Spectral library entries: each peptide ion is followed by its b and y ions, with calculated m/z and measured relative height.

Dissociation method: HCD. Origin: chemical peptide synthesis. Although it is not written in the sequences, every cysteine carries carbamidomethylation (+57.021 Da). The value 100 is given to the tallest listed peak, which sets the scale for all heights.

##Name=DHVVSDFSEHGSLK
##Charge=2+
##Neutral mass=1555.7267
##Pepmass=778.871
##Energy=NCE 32
m/z | Rel. Int. | ion
147.113 | 10 | y1
253.093 | 100 | b2
347.229 | 4 | y3
352.162 | 57 | b3
379.196 | 1 | y7^2
404.250 | 5 | y4
451.230 | 12 | b4
538.262 | 3 | b5
541.309 | 8 | y5
577.249 | 6 | b10^2
605.760 | 2 | b11^2
649.276 | 2 | b12^2
652.828 | 1 | y12^2
653.289 | 7 | b6
670.352 | 1 | y6
705.818 | 3 | b13^2
757.384 | 15 | y7
800.357 | 1 | b7
904.452 | 9 | y8
1016.432 | 1 | b9
1019.479 | 6 | y9
1106.511 | 32 | y10
1205.580 | 23 | y11
1297.544 | 1 | b12
1304.648 | 10 | y12
$$$$

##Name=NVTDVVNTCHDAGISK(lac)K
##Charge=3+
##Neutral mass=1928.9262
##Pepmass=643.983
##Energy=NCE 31
m/z | Rel. Int. | ion
147.113 | 48 | y1
214.119 | 100 | b2
315.166 | 17 | b3
338.205 | 1 | y6^2
347.229 | 18 | y2
430.193 | 10 | b4
434.261 | 48 | y3
464.248 | 3 | y8^2
529.262 | 11 | b5
604.366 | 28 | y5
651.809 | 10 | y11^2
663.791 | 4 | b12^2
675.404 | 23 | y6
742.373 | 1 | b7
790.430 | 24 | y7
892.418 | 2 | b16^2
927.489 | 21 | y8
1087.520 | 1 | y9
1188.568 | 2 | y10
$$$$

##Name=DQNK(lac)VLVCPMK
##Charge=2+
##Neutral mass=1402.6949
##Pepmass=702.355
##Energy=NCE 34
m/z | Rel. Int. | ion
147.113 | 47 | y1
244.093 | 53 | b2
278.153 | 11 | y2
358.136 | 16 | b3
375.206 | 100 | y3
558.252 | 39 | b4
$$$$

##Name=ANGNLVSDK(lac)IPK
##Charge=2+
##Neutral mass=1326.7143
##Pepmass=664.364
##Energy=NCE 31
m/z | Rel. Int. | ion
147.113 | 40 | y1
186.087 | 35 | b2
243.109 | 15 | b3
244.166 | 100 | y2
357.152 | 28 | b4
357.250 | 12 | y3
470.236 | 12 | b5
486.292 | 1 | y8^2
542.785 | 1 | b10^2
543.314 | 2 | y9^2
557.366 | 15 | y4
569.304 | 10 | b6
759.425 | 83 | y6
858.493 | 62 | y7
971.479 | 2 | b9
971.577 | 22 | y8
1085.620 | 8 | y9
1142.642 | 5 | y10
1256.684 | 1 | y11
$$$$

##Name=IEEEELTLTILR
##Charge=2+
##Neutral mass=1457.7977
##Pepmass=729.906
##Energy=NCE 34
m/z | Rel. Int. | ion
175.119 | 49 | y1
243.134 | 74 | b2
288.203 | 14 | y2
372.177 | 23 | b3
401.287 | 12 | y3
501.219 | 7 | b4
502.335 | 36 | y4
615.419 | 41 | y5
630.262 | 4 | b5
716.466 | 92 | y6
829.551 | 74 | y7
958.593 | 60 | y8
1087.636 | 57 | y9
1216.678 | 100 | y10
1345.721 | 22 | y11
$$$$

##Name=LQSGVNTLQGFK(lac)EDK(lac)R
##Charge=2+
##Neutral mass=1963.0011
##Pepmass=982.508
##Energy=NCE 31
m/z | Rel. Int. | ion
175.119 | 37 | y1
242.150 | 86 | b2
329.182 | 34 | b3
375.235 | 88 | y2
386.203 | 10 | b4
485.272 | 16 | b5
490.262 | 45 | y3
576.288 | 3 | y8^2
599.315 | 7 | b6
619.305 | 15 | y4
683.354 | 2 | y10^2
700.362 | 13 | b7
795.394 | 4 | b14^2
819.421 | 53 | y5
1023.511 | 100 | y7
1145.595 | 4 | b11
1151.569 | 73 | y8
1264.653 | 14 | y9
1365.701 | 43 | y10
1479.744 | 57 | y11
1578.812 | 5 | y12
1635.834 | 2 | y13
1722.866 | 7 | y14
$$$$

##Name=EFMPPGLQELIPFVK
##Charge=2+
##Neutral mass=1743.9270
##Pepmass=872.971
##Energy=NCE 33
m/z | Rel. Int. | ion
147.113 | 23 | y1
246.181 | 24 | y2
277.118 | 46 | b2
393.250 | 6 | y3
408.159 | 2 | b3
490.302 | 86 | y4
603.386 | 8 | y5
620.869 | 19 | y11^2
669.395 | 100 | y12^2
716.471 | 3 | y6
845.513 | 6 | y7
973.572 | 9 | y8
1143.677 | 8 | y10
1240.730 | 29 | y11
1337.783 | 32 | y12
$$$$

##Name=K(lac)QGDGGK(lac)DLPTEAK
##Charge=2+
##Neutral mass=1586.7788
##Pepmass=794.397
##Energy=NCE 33
m/z | Rel. Int. | ion
147.113 | 27 | y1
218.150 | 84 | y2
329.182 | 53 | b2
347.193 | 9 | y3
386.203 | 8 | b3
522.254 | 17 | b9^2
544.285 | 11 | y10^2
545.293 | 100 | y5
658.377 | 32 | y6
694.339 | 8 | y13^2
773.404 | 28 | y7
930.416 | 9 | b8
1030.542 | 12 | y9
1043.500 | 9 | b9
1087.563 | 27 | y10
1202.590 | 8 | y11
1241.601 | 7 | b11
1259.611 | 64 | y12
1370.643 | 12 | b12
$$$$

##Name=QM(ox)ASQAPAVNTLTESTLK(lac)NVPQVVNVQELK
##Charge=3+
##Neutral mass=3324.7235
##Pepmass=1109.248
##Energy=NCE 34
m/z | Rel. Int. | ion
147.113 | 10 | y1
260.197 | 10 | y2
276.101 | 9 | b2
517.298 | 14 | y4
577.332 | 9 | y10^2
616.366 | 10 | y5
633.266 | 17 | b6
730.409 | 28 | y6
829.478 | 19 | y7
900.424 | 14 | b9
928.546 | 10 | y8
1153.658 | 100 | y10
1252.726 | 10 | y11
$$$$

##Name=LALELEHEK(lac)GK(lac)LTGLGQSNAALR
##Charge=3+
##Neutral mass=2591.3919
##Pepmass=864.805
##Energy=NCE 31
m/z | Rel. Int. | ion
175.119 | 30 | y1
185.128 | 19 | b2
288.203 | 6 | y2
298.213 | 5 | b3
359.240 | 15 | y3
380.209 | 2 | y7^2
403.724 | 1 | b7^2
408.720 | 3 | y8^2
427.255 | 9 | b4
430.277 | 4 | y4
465.262 | 5 | y9^2
468.245 | 2 | b8^2
493.773 | 3 | y10^2
540.339 | 3 | b5
544.320 | 9 | y5
568.303 | 4 | b9^2
631.352 | 27 | y6
696.872 | 14 | b11^2
729.407 | 2 | y14^2
753.414 | 3 | b12^2
759.411 | 24 | y7
803.938 | 7 | b13^2
806.441 | 12 | b7
816.432 | 100 | y8
829.465 | 4 | y15^2
832.449 | 1 | b14^2
917.501 | 1 | b16^2
929.516 | 18 | y9
935.483 | 9 | b8
962.516 | 1 | y17^2
986.538 | 61 | y10
1083.579 | 4 | y19^2
1087.585 | 40 | y11
1117.587 | 1 | b20^2
1135.599 | 13 | b9
1148.101 | 1 | y20^2
1192.621 | 9 | b10
1200.670 | 14 | y12
1204.643 | 3 | y21^2
1209.647 | 28 | b22^2
1240.161 | 2 | y22^2
1392.737 | 13 | b11
1457.807 | 1 | y14
1505.821 | 10 | b12
1606.869 | 1 | b13
1663.890 | 2 | b14
$$$$

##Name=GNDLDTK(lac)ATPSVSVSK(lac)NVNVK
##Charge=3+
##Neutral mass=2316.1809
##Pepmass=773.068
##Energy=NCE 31
m/z | Rel. Int. | ion
147.113 | 63 | y1
172.072 | 13 | b2
246.181 | 17 | y2
287.099 | 37 | b3
360.224 | 20 | y3
400.183 | 32 | b4
408.690 | 3 | b7^2
430.745 | 7 | y7^2
444.209 | 18 | b8^2
459.293 | 14 | y4
480.280 | 8 | y8^2
515.210 | 12 | b5
523.796 | 4 | y9^2
616.257 | 42 | b6
636.309 | 2 | b12^2
665.372 | 14 | y12^2
751.415 | 20 | y14^2
816.373 | 6 | b7
851.473 | 10 | y15^2
860.484 | 100 | y7
887.411 | 15 | b8
959.552 | 19 | y8
979.489 | 11 | b18^2
988.458 | 41 | b9
1016.052 | 13 | y18^2
1046.584 | 42 | y9
1086.045 | 2 | b20^2
1145.652 | 2 | y10
1232.684 | 3 | y11
1329.737 | 15 | y12
1430.785 | 5 | y13
$$$$

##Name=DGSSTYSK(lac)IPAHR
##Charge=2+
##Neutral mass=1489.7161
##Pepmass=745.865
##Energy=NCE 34
m/z | Rel. Int. | ion
173.056 | 7 | b2
175.119 | 44 | y1
260.088 | 8 | b3
312.178 | 6 | y2
397.238 | 37 | y6^2
480.268 | 100 | y4
593.352 | 23 | y5
793.468 | 16 | y6
880.500 | 59 | y7
1043.563 | 30 | y8
1144.611 | 13 | y9
1231.643 | 8 | y10
$$$$

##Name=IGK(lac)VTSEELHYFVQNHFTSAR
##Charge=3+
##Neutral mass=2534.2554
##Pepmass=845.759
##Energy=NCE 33
m/z | Rel. Int. | ion
171.113 | 5 | b2
175.119 | 10 | y1
246.156 | 2 | y2
333.188 | 6 | y3
359.685 | 2 | y6^2
371.229 | 100 | b3
416.707 | 1 | y7^2
434.236 | 11 | y4
470.297 | 7 | b4
480.736 | 1 | y8^2
530.270 | 3 | y9^2
571.345 | 1 | b5
581.304 | 15 | y5
583.806 | 1 | b10^2
603.804 | 2 | y10^2
685.336 | 7 | y11^2
718.363 | 13 | y6
753.865 | 27 | y12^2
788.406 | 3 | b13^2
810.408 | 11 | y13^2
832.406 | 17 | y7
874.929 | 8 | y14^2
916.462 | 2 | b8
939.450 | 8 | y15^2
960.465 | 27 | y8
982.966 | 24 | y16^2
1029.546 | 1 | b9
1033.490 | 72 | y17^2
1059.533 | 25 | y9
1083.024 | 44 | y18^2
1166.605 | 2 | b10
1183.082 | 4 | y19^2
1206.601 | 52 | y10
1211.593 | 23 | y20^2
1329.668 | 1 | b11
1369.665 | 45 | y11
1476.737 | 1 | b12
1506.724 | 21 | y12
1619.808 | 3 | y13
1703.864 | 1 | b14
1748.850 | 1 | y14
$$$$